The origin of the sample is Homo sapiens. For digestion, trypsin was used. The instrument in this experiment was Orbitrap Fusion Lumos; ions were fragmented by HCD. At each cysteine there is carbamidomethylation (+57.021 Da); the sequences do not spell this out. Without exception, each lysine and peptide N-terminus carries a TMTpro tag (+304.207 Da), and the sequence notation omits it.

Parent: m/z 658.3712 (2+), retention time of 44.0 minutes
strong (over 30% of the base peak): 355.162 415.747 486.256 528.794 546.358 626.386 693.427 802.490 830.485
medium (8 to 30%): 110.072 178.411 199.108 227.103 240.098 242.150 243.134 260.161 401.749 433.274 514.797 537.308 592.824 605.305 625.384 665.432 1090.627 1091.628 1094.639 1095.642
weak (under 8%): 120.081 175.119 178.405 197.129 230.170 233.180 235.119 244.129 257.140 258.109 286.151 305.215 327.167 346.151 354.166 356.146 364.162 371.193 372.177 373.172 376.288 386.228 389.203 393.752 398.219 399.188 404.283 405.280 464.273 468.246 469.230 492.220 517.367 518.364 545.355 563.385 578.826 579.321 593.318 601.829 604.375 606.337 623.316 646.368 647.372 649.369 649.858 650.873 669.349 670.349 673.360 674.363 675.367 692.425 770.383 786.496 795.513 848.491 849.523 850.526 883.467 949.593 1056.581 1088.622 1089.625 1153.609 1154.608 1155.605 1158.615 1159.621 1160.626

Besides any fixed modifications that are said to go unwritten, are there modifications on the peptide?
No modifications to list.

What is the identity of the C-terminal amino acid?
Leucine or isoleucine, L/I.

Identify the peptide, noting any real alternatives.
{"QLFHPEQL": "85%", "QIFHPEQL": "15%"}

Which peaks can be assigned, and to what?
b3 (693.427); b4 (830.485); b2 (546.358); a4 (802.490); int PEQ (355.162); y4 (486.256); b4++ (415.747); b6++ (528.794); b1 (433.274); int PE (227.103); Imm-H (110.072); y2-H2O (242.150); y2-NH3 (243.134); a3 (665.432); y2 (260.161); b7++ (592.824); int PE-CO (199.108); y5-H2O (605.305); int EQ-H2O (240.098); int HP (235.119); y4-NH3 (469.230); int HPE-H2O (346.151); Imm-F (120.081); y5 (623.316); a2 (518.364); b5++ (464.273); y4-H2O (468.246); a1 (405.280); p-NH3++ (649.858); int EQ (258.109); y3-H2O (371.193); y3-NH3 (372.177); whole tag (305.215); y3 (389.203); int HPE (364.162); p-H2O++ (649.369); y6 (770.383); int LFH (398.219); y7 (883.467); int HPEQ (492.220); b6 (1056.581)

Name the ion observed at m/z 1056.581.
At m/z 1056.581 the ion is b6, which denotes the first 6 residues (QLFHPE), charge 1+.

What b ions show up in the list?
b1, b2, b3, b4, b5, b6 and b7.